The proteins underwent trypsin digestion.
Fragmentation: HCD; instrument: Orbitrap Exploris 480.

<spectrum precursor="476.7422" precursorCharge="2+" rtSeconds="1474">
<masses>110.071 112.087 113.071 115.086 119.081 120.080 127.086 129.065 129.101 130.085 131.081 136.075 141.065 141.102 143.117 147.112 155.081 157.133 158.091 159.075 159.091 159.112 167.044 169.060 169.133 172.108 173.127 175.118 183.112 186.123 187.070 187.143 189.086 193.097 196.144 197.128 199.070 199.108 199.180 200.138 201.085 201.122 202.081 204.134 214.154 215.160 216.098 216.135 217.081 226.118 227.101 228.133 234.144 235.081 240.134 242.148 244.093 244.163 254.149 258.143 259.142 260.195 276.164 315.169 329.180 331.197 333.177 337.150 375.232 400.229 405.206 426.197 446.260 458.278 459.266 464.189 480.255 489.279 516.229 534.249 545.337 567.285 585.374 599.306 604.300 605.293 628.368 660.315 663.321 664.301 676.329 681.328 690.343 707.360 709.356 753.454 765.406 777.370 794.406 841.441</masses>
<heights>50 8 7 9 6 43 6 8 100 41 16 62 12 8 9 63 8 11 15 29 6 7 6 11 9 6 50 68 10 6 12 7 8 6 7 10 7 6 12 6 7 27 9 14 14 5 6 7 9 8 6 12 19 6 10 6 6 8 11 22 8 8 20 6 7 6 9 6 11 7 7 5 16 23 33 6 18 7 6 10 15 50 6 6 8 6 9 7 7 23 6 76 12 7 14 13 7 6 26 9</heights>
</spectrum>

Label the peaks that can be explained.
y1 +R at 175.118; y2 +T at 276.164; y4 +GF at 480.255; y5 +S at 567.285; y6 +N at 681.328; y7 +L at 794.406; b2 +AS at 159.075; y1-NH3 at 158.091; y2-NH3 at 259.142; y6-H2O at 663.321; y6-NH3 at 664.301; b2-H2O at 141.065; b3-H2O at 254.149; a2 at 131.081; a3 at 244.163; immonium R-NH3 at 112.087; immonium F at 120.080

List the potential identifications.
ASLNSGFTR (very high, 99%)
Likely interfering peptide: ADGYVLEGK (2+, m/z 476.24): y1 at 147.112; b2 at 187.070; y2 at 204.134; b3 at 244.093; y3 at 333.177; y4 at 446.260; y7 at 765.406